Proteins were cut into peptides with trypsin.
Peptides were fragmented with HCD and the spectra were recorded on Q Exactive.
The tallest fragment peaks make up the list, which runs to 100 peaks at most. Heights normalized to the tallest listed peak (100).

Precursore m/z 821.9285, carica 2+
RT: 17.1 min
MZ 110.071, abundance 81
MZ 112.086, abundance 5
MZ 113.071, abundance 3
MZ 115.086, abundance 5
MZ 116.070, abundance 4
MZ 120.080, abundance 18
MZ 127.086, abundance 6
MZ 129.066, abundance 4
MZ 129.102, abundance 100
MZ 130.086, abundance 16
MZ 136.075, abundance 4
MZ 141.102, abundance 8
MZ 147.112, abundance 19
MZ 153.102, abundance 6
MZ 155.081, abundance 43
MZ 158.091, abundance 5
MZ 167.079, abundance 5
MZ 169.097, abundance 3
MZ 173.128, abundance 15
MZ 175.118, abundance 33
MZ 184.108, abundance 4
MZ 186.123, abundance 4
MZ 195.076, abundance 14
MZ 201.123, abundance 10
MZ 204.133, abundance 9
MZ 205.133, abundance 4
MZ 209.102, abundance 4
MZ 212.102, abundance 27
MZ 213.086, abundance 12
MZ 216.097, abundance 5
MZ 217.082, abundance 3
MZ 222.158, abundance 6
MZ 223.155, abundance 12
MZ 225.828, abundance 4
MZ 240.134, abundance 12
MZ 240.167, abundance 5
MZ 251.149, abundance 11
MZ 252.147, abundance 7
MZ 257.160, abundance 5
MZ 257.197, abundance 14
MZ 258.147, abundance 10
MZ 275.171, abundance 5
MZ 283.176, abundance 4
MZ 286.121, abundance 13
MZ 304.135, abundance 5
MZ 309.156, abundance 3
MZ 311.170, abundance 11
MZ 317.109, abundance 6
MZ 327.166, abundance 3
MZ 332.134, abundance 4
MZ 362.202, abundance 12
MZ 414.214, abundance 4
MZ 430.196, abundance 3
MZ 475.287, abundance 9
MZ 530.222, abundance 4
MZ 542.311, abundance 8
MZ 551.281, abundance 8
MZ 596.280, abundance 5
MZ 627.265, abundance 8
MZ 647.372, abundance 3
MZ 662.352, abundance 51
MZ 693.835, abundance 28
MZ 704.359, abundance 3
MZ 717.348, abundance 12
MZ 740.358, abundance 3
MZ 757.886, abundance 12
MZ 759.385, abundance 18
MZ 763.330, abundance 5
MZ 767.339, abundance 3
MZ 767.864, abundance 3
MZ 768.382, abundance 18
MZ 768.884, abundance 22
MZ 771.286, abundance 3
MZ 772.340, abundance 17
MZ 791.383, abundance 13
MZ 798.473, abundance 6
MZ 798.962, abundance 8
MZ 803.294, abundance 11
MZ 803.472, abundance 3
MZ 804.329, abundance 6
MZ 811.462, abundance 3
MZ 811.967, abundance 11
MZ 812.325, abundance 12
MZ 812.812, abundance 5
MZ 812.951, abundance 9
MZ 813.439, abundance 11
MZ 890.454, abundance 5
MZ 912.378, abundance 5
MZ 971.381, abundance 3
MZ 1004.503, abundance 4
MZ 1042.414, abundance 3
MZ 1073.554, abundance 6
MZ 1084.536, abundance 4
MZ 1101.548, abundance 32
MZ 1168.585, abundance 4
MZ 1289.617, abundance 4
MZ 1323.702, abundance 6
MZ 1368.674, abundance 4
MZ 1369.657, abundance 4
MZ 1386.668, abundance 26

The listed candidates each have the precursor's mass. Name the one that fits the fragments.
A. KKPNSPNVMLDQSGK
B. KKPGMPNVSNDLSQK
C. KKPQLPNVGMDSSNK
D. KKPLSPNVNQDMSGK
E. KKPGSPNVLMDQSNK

B, KKPGMPNVSNDLSQK. Matched b and y fragment ions: 7 for A, 18 for B, 6 for C, 7 for D and 6 for E.

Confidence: 99%
Labelled peaks: y1-H2O = 129.10, y1-NH3 = 130.09, y1 = 147.11, b2-NH3 = 240.17, y2-H2O = 257.16, b2 = 257.20, y2-NH3 = 258.15, y2 = 275.17, int(KPG) = 283.18, int(PGM) = 286.12, int(PNV) = 311.17, int(SND) = 317.11, y3 = 362.20, int(KPGM) = 414.21, int(SNDL) = 430.20, y4 = 475.29, b5 = 542.31, y10²⁺ = 551.28, y13²⁺ = 693.84, y6 = 704.36, b14-NH3²⁺ = 740.36, y14²⁺ = 757.89, y7 = 791.38, y8 = 890.45, y9 = 1004.50, y10-NH3 = 1084.54, y10 = 1101.55, b11 = 1168.59, y12 = 1289.62, b13 = 1368.67, y13-NH3 = 1369.66, y13 = 1386.67